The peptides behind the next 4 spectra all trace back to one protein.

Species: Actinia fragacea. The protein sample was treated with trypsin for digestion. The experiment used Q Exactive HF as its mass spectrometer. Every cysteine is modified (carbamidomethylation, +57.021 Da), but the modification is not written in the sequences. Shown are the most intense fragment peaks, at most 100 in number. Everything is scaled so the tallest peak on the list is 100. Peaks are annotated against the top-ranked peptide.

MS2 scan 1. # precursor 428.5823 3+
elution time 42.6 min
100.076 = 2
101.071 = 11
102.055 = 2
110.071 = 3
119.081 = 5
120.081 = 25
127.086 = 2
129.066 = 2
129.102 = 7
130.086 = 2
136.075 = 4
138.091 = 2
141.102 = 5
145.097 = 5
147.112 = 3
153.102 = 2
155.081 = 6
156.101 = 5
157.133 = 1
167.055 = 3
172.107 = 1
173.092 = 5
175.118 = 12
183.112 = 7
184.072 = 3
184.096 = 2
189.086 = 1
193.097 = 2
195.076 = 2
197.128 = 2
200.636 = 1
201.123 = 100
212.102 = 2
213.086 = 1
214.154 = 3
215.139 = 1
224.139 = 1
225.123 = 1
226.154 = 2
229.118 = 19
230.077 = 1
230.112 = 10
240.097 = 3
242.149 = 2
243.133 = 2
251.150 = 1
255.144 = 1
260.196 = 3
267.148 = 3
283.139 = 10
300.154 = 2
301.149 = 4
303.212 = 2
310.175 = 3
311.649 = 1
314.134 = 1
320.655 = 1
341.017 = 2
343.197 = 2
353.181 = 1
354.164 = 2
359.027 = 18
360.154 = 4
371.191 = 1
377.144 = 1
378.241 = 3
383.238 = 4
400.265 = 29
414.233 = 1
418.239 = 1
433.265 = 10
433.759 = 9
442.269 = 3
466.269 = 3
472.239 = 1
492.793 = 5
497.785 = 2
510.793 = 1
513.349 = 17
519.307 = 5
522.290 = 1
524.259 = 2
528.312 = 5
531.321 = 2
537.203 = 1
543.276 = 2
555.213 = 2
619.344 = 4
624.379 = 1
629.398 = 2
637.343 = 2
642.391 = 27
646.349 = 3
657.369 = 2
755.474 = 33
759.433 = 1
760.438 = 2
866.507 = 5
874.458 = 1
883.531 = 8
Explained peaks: 201.12: a2 | 755.47: y6 | 400.27: y3 | 642.39: y5 | 229.12: b2 | 513.35: y4 | 175.12: y1 | 101.07: Q immonium | 283.14: internal ATQ-H2O | 433.27: y7-H2O++ | 230.11: internal TQ | 433.76: y7-NH3++ | 883.53: y7 | 155.08: internal AT-H2O | 145.10: internal AT-CO | 492.79: y8++ | 519.31: y9-H2O++ | 173.09: internal AT | 866.51: y7-NH3 | 528.31: y9++ | 301.15: internal ATQ | 383.24: y3-NH3 | 378.24: y6++ | 442.27: y7++ | 214.15: internal QL-CO | 303.21: y2 | 212.10: internal TQ-H2O | 226.15: internal PK | 243.13: internal LE | 102.06: E immonium | 242.15: internal QL | 300.15: b3 | 343.20: internal TQL | 200.64: y3++ | 225.12: internal LE-H2O | 371.19: internal QLE | 215.14: internal LE-CO | 414.23: internal LATQ | 624.38: y5-H2O | 472.24: internal TQLE | 353.18: internal QLE-H2O
Match: DLATQLEIPKR
Posterior probability: 99%
Lower-ranked matches: none
Likely interfering peptide: FFNDLDIDRK (3+, m/z 428.22): 147.11: y1 | 418.24: y3 | 531.32: y4 | 646.35: y5 | 759.43: y6 | 874.46: y7

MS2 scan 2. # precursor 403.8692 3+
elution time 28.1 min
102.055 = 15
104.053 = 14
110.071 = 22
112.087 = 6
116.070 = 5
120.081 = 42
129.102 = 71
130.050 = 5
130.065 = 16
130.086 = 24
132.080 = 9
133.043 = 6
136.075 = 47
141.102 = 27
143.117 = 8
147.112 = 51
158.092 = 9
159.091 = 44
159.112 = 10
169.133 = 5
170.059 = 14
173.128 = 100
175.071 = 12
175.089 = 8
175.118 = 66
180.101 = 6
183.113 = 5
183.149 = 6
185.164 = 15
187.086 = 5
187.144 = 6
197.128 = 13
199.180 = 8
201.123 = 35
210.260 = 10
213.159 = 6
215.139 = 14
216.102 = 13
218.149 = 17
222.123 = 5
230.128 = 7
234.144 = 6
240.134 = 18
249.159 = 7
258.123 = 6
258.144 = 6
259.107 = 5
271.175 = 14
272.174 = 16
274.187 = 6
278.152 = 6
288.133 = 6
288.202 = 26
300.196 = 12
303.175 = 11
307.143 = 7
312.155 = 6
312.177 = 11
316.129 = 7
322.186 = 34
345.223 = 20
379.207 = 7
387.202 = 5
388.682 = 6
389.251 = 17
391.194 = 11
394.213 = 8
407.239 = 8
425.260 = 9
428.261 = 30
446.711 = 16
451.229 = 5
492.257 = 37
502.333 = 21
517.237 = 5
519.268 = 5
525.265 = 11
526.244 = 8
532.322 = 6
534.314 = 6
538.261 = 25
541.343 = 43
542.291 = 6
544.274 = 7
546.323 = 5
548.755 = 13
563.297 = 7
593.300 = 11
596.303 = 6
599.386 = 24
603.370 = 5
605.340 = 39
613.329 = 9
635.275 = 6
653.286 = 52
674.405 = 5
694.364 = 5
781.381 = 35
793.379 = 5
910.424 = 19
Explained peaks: 175.12: y1 | 653.29: y5 | 159.09: W immonium | 120.08: F immonium | 781.38: y6 | 322.19: y2 | 538.26: y4 | 910.42: y7 | 446.71: y7-H2O++ | 272.17: a2 | 102.06: E immonium | 548.76: y8++ | 391.19: y6++ | 158.09: y1-NH3 | 112.09: R-NH3 immonium | 635.28: y5-H2O | 451.23: y3
Match: LWEKDSEFR
Posterior probability: 99%
Lower-ranked matches: none
Likely interfering peptide: KELGNAPLTIR (3+, m/z 404.58): 258.14: b2 | 288.20: y2 | 389.25: y3 | 502.33: y4 | 542.29: b5 | 599.39: y5 | 613.33: b6

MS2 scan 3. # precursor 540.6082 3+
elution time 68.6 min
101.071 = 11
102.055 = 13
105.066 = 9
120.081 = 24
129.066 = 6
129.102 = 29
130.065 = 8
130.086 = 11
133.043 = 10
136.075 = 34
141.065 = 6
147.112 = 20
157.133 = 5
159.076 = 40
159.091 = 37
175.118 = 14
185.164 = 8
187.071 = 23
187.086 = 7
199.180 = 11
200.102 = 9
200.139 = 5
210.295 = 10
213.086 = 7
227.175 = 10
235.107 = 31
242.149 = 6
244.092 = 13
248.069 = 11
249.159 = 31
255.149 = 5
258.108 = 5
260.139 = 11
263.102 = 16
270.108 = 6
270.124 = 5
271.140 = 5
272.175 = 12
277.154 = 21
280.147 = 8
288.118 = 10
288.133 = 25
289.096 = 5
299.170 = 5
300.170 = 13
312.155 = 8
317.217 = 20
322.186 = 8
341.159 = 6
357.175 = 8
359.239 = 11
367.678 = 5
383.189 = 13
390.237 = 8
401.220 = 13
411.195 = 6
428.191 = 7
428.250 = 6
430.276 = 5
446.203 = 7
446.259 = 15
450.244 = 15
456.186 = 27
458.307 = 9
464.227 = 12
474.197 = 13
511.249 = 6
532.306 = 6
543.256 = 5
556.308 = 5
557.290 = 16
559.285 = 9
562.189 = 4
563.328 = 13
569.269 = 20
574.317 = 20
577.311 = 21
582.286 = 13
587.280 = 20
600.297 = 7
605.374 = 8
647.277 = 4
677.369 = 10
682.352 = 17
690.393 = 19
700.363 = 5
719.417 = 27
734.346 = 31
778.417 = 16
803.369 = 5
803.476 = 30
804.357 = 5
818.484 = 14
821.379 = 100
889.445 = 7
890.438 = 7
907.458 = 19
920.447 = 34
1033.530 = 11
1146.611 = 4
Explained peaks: 821.38: y7 | 159.08: a2 | 159.09: W immonium | 920.45: y8 | 734.35: y6 | 129.10: y1-H2O | 456.19: b4-H2O | 187.07: b2 | 317.22: y3 | 587.28: b5 | 569.27: b5-H2O | 574.32: y5 | 147.11: y1 | 682.35: b6-H2O | 557.29: y5-NH3 | 446.26: y4 | 474.20: b4 | 102.06: E immonium | 101.07: Q immonium | 130.09: y1-NH3 | 1033.53: y9 | 133.04: C(cam) immonium | 288.12: b3 | 559.29: a5 | 446.20: a4 | 270.11: b3-H2O | 428.25: y4-H2O | 411.20: y7++ | 556.31: y5-H2O | 367.68: y6++ | 803.37: y7-H2O | 700.36: b6 | 804.36: y7-NH3 | 1146.61: y10
Match: DATWLLVSCQEGLK
Posterior probability: 99%
Lower-ranked matches: none

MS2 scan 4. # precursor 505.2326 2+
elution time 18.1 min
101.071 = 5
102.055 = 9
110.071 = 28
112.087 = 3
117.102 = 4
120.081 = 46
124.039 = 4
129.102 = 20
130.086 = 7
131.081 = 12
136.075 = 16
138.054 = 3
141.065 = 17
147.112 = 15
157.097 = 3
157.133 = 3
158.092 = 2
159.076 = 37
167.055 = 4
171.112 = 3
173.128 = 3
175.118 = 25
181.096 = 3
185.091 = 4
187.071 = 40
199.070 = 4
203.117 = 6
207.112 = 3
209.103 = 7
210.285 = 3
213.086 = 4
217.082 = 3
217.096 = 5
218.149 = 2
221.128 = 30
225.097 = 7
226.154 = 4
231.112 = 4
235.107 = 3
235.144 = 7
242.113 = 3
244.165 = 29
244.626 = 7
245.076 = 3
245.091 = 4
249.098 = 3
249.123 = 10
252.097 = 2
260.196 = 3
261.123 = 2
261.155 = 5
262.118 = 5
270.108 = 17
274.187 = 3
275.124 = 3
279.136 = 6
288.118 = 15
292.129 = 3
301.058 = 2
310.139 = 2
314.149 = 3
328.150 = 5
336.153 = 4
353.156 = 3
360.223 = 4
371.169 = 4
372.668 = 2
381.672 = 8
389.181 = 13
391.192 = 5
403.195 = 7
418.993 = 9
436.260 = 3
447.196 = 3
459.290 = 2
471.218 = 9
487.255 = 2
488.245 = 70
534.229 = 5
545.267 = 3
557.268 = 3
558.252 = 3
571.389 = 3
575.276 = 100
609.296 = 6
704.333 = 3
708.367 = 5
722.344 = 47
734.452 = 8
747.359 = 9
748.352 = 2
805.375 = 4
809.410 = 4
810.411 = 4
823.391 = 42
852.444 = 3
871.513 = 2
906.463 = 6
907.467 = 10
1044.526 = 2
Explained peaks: 575.28: y5 | 488.25: y4 | 722.34: y6 | 120.08: F immonium | 823.39: y7 | 187.07: b2 | 159.08: a2 | 221.13: internal TF-CO | 175.12: y1 | 270.11: b3-H2O | 288.12: b3 | 249.12: internal TF | 102.06: E immonium | 471.22: y4-NH3 | 244.63: y4++ | 403.20: y7-H2O++ | 279.14: y5-H2O++ | 217.10: internal FS-H2O | 391.19: y3 | 185.09: internal SP | 199.07: internal SE-H2O | 805.38: y7-H2O | 231.11: internal TF-H2O | 336.15: internal TFS | 557.27: y5-H2O | 704.33: y6-H2O | 112.09: R-NH3 immonium | 235.11: internal FS | 157.10: internal SP-CO | 207.11: internal FS-CO | 217.08: internal SE | 558.25: y5-NH3 | 158.09: y1-NH3
Match: GETFSPSER
Posterior probability: 99%
Lower-ranked matches: none

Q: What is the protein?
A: Uncharacterized protein LOC116294664 isoform X1 (LOC116294664, A0A6P8HZX9, Actinia tenebrosa).

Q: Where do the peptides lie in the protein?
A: DATWLLVSCQEGLK (111-124), LWEKDSEFR (303-311), GETFSPSER (351-359), DLATQLEIPKR (433-443).

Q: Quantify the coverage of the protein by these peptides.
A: Residue count: 43 covered of 626 total (7%).